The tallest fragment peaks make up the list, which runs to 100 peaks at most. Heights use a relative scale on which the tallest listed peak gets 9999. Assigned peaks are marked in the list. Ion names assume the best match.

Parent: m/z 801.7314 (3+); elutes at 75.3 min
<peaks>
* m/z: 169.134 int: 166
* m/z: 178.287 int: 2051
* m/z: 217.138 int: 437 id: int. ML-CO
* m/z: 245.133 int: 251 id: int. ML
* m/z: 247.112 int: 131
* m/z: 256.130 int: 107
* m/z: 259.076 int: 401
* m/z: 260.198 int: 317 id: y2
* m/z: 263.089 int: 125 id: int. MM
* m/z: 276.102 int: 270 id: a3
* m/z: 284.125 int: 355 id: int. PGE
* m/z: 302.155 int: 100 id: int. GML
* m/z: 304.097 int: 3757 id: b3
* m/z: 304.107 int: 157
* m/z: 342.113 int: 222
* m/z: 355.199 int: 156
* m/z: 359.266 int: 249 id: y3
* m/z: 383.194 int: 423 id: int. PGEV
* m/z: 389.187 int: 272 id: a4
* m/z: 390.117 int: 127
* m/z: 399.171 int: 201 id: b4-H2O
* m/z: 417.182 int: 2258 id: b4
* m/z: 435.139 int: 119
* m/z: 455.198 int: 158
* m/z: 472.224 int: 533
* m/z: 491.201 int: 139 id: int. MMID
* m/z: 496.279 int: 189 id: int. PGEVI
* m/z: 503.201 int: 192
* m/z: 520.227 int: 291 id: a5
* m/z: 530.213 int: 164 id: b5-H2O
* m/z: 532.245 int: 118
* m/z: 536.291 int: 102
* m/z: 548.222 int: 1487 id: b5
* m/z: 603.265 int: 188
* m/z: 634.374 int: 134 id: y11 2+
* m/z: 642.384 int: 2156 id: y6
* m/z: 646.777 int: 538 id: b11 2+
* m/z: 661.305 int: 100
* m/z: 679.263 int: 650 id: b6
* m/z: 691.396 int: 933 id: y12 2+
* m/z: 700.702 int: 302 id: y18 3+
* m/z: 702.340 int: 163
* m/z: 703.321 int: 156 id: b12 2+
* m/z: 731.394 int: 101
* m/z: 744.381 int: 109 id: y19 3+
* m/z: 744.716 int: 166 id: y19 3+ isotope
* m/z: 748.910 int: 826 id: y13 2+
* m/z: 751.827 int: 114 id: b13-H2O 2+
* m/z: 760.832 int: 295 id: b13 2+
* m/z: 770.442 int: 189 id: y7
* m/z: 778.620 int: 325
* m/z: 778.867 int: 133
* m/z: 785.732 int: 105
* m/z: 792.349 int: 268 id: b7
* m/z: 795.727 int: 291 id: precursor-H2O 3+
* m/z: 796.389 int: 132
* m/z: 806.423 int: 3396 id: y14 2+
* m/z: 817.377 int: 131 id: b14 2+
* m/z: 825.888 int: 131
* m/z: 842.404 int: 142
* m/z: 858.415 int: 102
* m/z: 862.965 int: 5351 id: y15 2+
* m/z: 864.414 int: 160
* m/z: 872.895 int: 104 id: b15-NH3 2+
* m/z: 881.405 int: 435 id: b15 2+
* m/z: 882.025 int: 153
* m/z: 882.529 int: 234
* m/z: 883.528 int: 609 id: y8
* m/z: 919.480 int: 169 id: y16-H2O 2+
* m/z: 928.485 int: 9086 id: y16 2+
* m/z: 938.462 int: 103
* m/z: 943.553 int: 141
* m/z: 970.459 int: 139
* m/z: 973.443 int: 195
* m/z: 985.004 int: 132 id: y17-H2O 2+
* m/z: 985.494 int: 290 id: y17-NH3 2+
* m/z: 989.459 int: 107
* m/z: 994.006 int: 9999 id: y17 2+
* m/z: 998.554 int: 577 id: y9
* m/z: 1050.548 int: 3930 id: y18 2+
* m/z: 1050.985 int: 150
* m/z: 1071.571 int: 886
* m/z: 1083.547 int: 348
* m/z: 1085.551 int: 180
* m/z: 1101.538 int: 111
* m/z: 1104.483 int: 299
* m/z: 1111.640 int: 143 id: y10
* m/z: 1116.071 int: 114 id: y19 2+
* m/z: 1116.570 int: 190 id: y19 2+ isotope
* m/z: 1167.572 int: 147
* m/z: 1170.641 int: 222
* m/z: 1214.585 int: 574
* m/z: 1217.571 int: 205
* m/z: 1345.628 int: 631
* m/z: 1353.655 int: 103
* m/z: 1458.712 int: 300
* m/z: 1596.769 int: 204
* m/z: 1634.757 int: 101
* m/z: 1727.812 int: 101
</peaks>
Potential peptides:
- DGMLMMIDDNRIDLQPGEVIK | 0.99
Mods: none
Intensity explained: 81%
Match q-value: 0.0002
Protein: Sulfate adenylyltransferase subunit 2 (cysD, Q8X7X4)
Residues: 220-240
Residues whose order the peaks leave open: D1-G2, P16-E18, I20-K21

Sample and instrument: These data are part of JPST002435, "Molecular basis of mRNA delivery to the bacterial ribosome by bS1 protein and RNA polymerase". Taxon: Escherichia coli. Peptides were generated by digestion with trypsin. Fragment spectra were generated by HCD and measured on Orbitrap Fusion Lumos.